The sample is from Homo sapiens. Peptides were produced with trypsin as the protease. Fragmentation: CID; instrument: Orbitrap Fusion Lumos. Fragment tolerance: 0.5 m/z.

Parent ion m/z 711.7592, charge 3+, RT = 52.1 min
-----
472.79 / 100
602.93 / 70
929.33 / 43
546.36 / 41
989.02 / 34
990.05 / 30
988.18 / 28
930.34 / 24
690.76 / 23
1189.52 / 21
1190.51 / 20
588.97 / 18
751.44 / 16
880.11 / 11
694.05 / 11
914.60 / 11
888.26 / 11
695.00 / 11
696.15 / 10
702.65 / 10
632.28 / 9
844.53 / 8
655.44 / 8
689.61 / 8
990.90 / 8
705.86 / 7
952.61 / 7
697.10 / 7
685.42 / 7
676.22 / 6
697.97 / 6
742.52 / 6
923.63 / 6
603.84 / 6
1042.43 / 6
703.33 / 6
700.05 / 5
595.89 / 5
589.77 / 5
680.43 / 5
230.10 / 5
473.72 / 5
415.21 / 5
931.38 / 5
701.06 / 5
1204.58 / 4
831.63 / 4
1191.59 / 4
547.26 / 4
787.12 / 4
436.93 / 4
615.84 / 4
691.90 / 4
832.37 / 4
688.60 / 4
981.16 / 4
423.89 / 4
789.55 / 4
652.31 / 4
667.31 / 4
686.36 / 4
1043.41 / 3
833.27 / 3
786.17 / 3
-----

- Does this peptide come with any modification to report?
  Yes, the peptide has a TMT 6/10/11-plex tag on the N-terminus and a TMT 6/10/11-plex tag on K3.

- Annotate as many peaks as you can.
  * 632.28 = y5
* 832.37 = y7
* 929.33 = y8
* 1042.43 = y9
* 1189.52 = y10
* 831.63 = y12²⁺
* 888.26 = y13²⁺
* 415.21 = b3²⁺
* 472.79 = b4²⁺
* 546.36 = b5²⁺
* 1204.58 = b6
* 602.93 = b6²⁺
* 751.44 = b9²⁺
* 844.53 = b10²⁺
* 880.11 = b11²⁺
* 923.63 = b12²⁺
* 914.60 = b12-H2O²⁺
* 930.34 = y8 isotope
* 1043.41 = y9 isotope

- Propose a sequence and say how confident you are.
  [TMT6plex]-ELK[TMT6plex]DFLPSLWASIR
P(correct): 99%

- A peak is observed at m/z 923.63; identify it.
  The signal at m/z 923.63 is annotated b12²⁺: the first 12 residues (ELKDFLPSLWAS), charge 2+.